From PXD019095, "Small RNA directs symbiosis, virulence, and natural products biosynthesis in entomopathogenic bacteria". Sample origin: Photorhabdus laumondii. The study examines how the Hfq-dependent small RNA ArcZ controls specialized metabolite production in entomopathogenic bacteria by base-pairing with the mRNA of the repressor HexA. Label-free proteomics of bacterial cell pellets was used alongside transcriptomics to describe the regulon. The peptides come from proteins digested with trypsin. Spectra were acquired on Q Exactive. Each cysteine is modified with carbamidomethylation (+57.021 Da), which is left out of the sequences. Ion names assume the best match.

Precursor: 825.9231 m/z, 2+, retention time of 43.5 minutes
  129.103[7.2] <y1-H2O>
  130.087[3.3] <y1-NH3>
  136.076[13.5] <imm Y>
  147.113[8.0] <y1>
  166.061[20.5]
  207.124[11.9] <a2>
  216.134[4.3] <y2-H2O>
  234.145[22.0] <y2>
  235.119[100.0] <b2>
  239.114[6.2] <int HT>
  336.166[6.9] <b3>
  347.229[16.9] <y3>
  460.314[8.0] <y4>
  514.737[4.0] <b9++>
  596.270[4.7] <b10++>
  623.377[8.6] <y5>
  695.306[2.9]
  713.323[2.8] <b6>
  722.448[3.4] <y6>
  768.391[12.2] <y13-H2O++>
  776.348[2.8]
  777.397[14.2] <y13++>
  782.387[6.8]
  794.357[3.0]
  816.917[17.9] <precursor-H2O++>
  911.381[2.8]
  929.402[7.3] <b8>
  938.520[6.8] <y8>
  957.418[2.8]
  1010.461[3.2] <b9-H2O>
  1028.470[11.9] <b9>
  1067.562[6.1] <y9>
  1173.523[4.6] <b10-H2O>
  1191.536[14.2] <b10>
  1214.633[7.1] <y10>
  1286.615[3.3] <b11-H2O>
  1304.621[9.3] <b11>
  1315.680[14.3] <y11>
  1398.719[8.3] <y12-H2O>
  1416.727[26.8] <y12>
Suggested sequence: PHTTFESEVYILSK - 99%
Chemical formula: C76H115N17O24
Intensity explained: 91%
Cleavages seen: 12 of 13
Neutral mass: 1649.832 Da
Stretches of unproven order: S7-E8